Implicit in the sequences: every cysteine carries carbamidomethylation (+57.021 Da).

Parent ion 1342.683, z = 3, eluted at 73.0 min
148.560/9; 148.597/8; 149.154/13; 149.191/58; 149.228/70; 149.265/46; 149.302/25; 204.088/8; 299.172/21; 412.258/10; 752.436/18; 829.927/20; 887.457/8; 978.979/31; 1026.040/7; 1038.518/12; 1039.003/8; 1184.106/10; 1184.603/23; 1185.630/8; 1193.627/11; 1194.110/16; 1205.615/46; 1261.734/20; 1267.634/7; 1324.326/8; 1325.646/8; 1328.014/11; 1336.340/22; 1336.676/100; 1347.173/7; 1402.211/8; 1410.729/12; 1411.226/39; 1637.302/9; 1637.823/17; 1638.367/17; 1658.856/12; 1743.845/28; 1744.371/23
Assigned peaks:
parent-18^3	1336.676
y11	1205.615
b25^2	1411.226
y31^2	1743.845
b21^2	1184.603
b3	299.172
y15^2	829.927
b7	752.436
y29^2	1637.823
y15	1658.856
b4	412.258
b25-18^2	1402.211
b24^2	1347.173
Best candidate: LNALKPDN[Ammonia-loss]RIESEGGFIETWNPNNKPFQCAGVALSR
Est. probability: 0.15
Alternative assignments: LNALKPDNRIESEGGFIETWN[Ammonia-loss]PNNKPFQCAGVALSR (0.15)

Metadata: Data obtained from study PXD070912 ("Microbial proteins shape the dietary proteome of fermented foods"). Experimental condition: material: tempeh; extract: SDS lysate, S-Trap tryptic peptides. Proteins were cut into peptides with trypsin. Peptides were fragmented with HCD and the spectra were recorded on Orbitrap Exploris 480.